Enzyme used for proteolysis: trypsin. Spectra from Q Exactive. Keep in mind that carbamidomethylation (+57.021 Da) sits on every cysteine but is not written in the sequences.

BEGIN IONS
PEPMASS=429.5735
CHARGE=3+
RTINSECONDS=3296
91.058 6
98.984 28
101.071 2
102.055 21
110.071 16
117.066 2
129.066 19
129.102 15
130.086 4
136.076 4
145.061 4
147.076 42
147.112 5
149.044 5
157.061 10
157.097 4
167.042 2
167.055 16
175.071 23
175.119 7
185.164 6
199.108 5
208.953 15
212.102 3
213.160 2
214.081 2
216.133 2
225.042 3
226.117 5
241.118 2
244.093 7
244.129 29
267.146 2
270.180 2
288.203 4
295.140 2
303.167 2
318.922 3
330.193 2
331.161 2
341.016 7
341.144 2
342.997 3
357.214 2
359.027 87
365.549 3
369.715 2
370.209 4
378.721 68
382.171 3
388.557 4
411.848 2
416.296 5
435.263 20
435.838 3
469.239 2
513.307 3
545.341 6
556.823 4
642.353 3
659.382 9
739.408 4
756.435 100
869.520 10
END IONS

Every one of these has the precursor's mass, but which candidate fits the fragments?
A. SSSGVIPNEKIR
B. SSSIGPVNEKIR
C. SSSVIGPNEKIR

Best fit: A
Count of matched b and y ions: 13 for A, 9 for B and 11 for C.

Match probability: 99%
Peak labels: 175.119 y_1 | 288.203 y_2 | 416.296 y_3 | 545.341 y_4 | 659.382 y_5 | 330.193 y_5++ | 756.435 y_6 | 378.721 y_6++ | 869.520 y_7 | 435.263 y_7++ | 513.307 y_9++ | 556.823 y_10++ | 175.071 b_2 | 642.353 y_5-NH3 | 739.408 y_6-NH3 | 369.715 y_6-H2O++ | 370.209 y_6-NH3++ | 157.061 b_2-H2O | 244.093 b_3-H2O | 147.076 a_2 | 117.066 int SG-CO | 129.102 int GV-CO | 145.061 int SG | 157.097 int GV | 185.164 int VI-CO | 212.102 int PN | 213.160 int VI | 226.117 int SGV-H2O | 244.129 int SGV | 270.180 int GVI | 331.161 int SSGV | 341.144 int PNE | 357.214 int SGVI | 469.239 int PNEK | 102.055 imm(E)